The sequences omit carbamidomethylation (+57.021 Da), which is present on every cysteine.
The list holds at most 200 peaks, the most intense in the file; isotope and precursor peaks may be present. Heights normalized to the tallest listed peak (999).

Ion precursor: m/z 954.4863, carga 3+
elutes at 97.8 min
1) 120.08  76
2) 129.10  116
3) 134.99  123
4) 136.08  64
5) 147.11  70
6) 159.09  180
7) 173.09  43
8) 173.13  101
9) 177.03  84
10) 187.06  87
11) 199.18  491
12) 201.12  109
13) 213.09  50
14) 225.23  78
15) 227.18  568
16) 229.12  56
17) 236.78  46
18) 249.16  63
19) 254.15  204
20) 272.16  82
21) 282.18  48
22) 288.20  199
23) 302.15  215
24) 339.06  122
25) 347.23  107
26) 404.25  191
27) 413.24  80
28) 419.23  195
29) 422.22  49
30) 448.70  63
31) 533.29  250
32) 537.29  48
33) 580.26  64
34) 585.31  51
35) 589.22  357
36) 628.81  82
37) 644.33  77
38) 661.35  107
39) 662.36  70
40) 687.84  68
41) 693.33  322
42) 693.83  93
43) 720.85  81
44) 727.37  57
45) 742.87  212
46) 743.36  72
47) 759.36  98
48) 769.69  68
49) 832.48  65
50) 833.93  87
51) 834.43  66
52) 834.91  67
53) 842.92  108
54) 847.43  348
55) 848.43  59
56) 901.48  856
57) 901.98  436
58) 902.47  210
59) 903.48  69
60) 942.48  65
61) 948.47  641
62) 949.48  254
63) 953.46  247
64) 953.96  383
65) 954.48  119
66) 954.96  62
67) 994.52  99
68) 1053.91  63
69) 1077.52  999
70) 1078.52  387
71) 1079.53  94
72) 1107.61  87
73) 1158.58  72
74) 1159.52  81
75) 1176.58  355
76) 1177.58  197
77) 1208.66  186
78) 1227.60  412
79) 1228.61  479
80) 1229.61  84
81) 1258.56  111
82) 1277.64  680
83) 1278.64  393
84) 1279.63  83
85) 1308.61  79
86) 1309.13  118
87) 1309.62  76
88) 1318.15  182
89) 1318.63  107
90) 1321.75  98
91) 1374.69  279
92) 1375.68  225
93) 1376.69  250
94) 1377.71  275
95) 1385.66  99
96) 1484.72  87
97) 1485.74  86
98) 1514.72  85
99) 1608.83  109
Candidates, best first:
1. LLADQGQSWKEEVVTVETWQEGSLK via the M+1 peak	90%
Modifications: none | Molecular formula: C127H198N32O43 | Intensity explained: 51% | Cleavages seen: 15 of 24 | Source protein: Glutathione S-transferase P (GSTP1, P09211) | Residues: 21-45 | Organism: Homo sapiens | Neutral mass: 2860.437 Da (M+1 peak) | Order not fixed by the main ion series: A3-D4, Q5-E11, S23-L24
Matched peaks:
ion	m/z
y_1 +K	147.11
y_3 +SL	347.23
y_4 +G	404.25
y_5 +E	533.29
y_6 +Q	661.35
y_7 +W	847.43
y_8 +T	948.47
y_9 +E	1077.52
y_10 +V	1176.58
y_11 +T	1277.64
y_12 +V	1376.69
b_2 +LL	227.18
b_4 +AD	413.24
b_11^2	628.81
b_12 +E	1385.66
b_12^2	693.33
b_13 +V	1484.72
b_13^2	742.87
b_15^2 +VT	842.92
y_1-18	129.10
y_6-17	644.33
y_10-18	1158.58
y_23-18^2	1308.61
y_23-17^2	1309.13
b_15-18^2	833.93
a_2	199.18
int(VT-28)	173.13
int(VT)	201.12
int(EV)	229.12
Imm-W	159.09
b_12^2 iso1	693.83
b_15-18^2 iso1	834.43
y_7 iso1	848.43
y_8 iso1	949.48
y_9 iso1	1078.52
y_9 iso2	1079.53
y_10 iso1	1177.58
y_11 iso1	1278.64
y_12 iso1	1377.71

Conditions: Source organism: Homo sapiens. Sample conditions: strain: HEK293; material: cells; method: affinity purification LC-MS/MS, Q Exactive; treatment: GST control bait. Ion dissociation was performed by HCD.